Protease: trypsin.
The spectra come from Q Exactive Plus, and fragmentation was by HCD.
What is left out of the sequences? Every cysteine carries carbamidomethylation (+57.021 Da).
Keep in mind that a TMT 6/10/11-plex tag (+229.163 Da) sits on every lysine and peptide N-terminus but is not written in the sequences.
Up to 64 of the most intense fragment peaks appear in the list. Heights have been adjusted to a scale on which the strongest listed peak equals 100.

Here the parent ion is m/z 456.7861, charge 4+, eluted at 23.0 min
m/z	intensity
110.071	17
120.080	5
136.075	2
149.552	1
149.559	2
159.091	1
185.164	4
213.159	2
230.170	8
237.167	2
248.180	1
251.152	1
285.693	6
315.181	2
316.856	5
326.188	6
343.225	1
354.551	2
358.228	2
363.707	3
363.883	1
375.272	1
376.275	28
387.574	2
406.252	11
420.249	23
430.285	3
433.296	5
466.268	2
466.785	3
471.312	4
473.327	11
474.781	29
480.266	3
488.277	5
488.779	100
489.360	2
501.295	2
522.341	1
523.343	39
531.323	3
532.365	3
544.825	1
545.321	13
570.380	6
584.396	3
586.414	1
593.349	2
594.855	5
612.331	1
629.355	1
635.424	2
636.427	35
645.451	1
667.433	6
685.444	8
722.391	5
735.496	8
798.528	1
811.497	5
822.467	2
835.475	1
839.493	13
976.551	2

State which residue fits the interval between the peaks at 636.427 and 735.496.
Between the peaks lies a gap of 99.069, matching valine (V), for which the residue mass is 99.068.

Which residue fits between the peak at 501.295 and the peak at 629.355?
The residue mass of glutamine (Q) is 128.059, which matches the gap of 128.060.

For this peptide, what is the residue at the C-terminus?
The residue is lysine (K).

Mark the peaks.
imm(H) = 110.071 | imm(F) = 120.080 | int(IV-CO) = 185.164 | int(IV) = 213.159 | intact tag = 230.170 | b2 2+ = 251.152 | b3 2+ = 315.181 | b6 3+ = 326.188 | b4 2+ = 363.707 | b7 3+ = 363.883 | y1 = 376.275 | b5 2+ = 420.249 | b6-NH3 2+ = 480.266 | b6 2+ = 488.779 | b2 = 501.295 | y2 = 523.343 | b7 2+ = 545.321 | b8 2+ = 594.855 | b3-NH3 = 612.331 | b3 = 629.355 | y3 = 636.427 | y4 = 735.496 | a5 = 811.497 | b5-NH3 = 822.467 | b5 = 839.493 | b6 = 976.551

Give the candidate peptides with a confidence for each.
1. RDQPLHIVLFK | 0.99
Probably co-isolated: QLITIPPK, charge 3, m/z 456.64; its peaks: b2 = 471.312 | y2 = 473.327 | y3 = 570.380 | b3 = 584.396 | b4 = 685.444 | b5 = 798.528